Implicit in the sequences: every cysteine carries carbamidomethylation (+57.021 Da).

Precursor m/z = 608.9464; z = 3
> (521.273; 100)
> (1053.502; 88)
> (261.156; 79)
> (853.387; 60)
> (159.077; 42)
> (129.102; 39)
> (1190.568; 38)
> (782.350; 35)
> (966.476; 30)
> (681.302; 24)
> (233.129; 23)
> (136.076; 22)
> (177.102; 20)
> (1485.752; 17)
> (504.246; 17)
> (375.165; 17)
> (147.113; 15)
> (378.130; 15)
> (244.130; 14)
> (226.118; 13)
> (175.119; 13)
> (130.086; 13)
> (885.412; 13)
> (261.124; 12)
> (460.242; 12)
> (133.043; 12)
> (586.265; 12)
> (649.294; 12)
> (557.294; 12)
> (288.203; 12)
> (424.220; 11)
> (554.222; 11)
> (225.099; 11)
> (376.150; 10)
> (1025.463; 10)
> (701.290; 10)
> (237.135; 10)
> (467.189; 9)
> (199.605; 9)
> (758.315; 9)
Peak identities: {"y1-H2O": 129.102, "y1-NH3": 130.086, "C(cam) immonium": 133.043, "Y immonium": 136.076, "y1": 147.113, "b2": 159.077, "int HS": 225.099, "int PY-CO": 233.129, "int VH": 237.135, "y2-NH3": 244.130, "int PY": 261.124, "y2": 261.156, "int PYN": 375.165, "int FDD": 378.130, "y3": 424.220, "int DDVH": 467.189, "y4-NH3": 504.246, "y4": 521.273, "y5": 681.302, "y6": 782.350, "y7": 853.387, "y8": 966.476, "b10-H2O": 1025.463, "y9": 1053.502, "y10": 1190.568}
Interpretation: TGFDDVHSIATCPYNK, probability 99%
Theoretical neutral mass: 1823.8148 Da
Intensity explained: 80%
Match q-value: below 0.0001
Protein match: peptidylamidoglycolate lyase (C0L926)
Protein positions: 336-351
Species: Schistosoma mansoni
Measured neutral mass: 1823.817 Da
Order not fixed by the main ion series: T1-G2, F3-V6

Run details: Organism(s): Schistosoma mansoni. Recorded for this sample: material: esophageal fragment; time: adult, 45 days after mouse infection. Proteins were proteolysed with trypsin.